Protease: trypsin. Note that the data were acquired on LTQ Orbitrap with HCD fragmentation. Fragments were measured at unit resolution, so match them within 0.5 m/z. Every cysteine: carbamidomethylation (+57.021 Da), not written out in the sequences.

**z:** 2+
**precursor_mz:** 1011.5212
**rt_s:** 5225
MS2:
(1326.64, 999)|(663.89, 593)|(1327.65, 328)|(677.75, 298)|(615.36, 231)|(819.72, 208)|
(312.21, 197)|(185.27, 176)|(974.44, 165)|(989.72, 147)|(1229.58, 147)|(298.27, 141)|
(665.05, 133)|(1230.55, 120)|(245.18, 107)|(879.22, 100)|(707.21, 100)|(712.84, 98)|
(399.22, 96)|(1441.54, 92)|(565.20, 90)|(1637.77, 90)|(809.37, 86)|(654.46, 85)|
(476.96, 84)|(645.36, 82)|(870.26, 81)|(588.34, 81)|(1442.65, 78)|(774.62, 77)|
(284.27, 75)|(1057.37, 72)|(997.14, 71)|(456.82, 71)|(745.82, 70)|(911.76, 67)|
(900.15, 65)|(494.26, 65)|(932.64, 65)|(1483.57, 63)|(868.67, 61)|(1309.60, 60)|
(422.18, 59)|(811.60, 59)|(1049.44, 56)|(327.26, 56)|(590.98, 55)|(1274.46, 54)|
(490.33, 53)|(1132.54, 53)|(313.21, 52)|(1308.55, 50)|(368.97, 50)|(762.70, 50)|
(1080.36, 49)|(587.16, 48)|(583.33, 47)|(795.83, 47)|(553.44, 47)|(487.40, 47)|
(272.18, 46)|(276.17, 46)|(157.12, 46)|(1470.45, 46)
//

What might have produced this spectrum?
LAISPVDPPGTPNCIDVTR (almost certain)

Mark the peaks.
1326.64: y12
663.89: y12++
1327.65: y12 isotope
615.36: y11++
819.72: y15++
185.27: b2
974.44: y8
1229.58: y11
298.27: b3
1230.55: y11 isotope
1441.54: y13
1637.77: y15
1442.65: y13 isotope
1309.60: y12-NH3
490.33: y4
1132.54: y10
1308.55: y12-H2O
553.44: a6
276.17: y2